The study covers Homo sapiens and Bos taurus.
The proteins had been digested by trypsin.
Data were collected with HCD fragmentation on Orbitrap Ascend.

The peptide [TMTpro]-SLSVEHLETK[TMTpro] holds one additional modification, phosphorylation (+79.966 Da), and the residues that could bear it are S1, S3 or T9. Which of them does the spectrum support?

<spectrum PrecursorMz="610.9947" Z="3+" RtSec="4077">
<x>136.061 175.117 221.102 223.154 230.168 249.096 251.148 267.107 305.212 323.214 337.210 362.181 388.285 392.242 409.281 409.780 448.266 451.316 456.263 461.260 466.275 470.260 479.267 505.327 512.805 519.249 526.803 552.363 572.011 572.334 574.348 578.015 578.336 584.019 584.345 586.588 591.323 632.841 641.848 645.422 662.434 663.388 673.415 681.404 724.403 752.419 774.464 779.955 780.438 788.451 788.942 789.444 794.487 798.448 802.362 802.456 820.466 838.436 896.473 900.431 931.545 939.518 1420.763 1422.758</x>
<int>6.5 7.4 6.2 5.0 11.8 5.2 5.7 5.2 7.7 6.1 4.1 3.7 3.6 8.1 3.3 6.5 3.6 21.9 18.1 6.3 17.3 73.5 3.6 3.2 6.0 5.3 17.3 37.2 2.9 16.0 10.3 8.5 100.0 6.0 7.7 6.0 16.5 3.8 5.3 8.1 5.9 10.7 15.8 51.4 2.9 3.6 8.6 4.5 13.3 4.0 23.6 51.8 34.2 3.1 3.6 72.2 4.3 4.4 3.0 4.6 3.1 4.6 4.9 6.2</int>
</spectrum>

Modification site S3, peptide [TMTpro]-SLS[Phospho]VEHLETK[TMTpro]. The assignment to S3 agrees with b1 at 392.242 and b2 at 505.327, while the assignment to S1 does not. y2 at 552.363, y3 at 681.404 and y4 at 794.487 can be matched with the modification on S3, but not with it on T9.

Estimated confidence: almost certain, 99%
Peak identities:
m/z 578.336: p-H3PO4+++
m/z 470.260: b6-H3PO4++
m/z 802.456: b5-H3PO4
m/z 681.404: y3
m/z 552.363: y2
m/z 794.487: y4
m/z 451.316: y1
m/z 526.803: b7-H3PO4++
m/z 466.275: y5++
m/z 591.323: b8-H3PO4++
m/z 673.415: b4-H3PO4
m/z 663.388: y3-H2O
m/z 574.348: b3-H3PO4
m/z 392.242: b1
m/z 305.212: tag ion
m/z 251.148: int(HL)
m/z 519.249: b6++
m/z 641.848: b9-H3PO4++
m/z 249.096: int(EH-H2O)
m/z 267.107: int(EH)
m/z 223.154: int(HL-CO)
m/z 900.431: b5
m/z 939.518: b6-H3PO4
m/z 505.327: b2
m/z 931.545: y5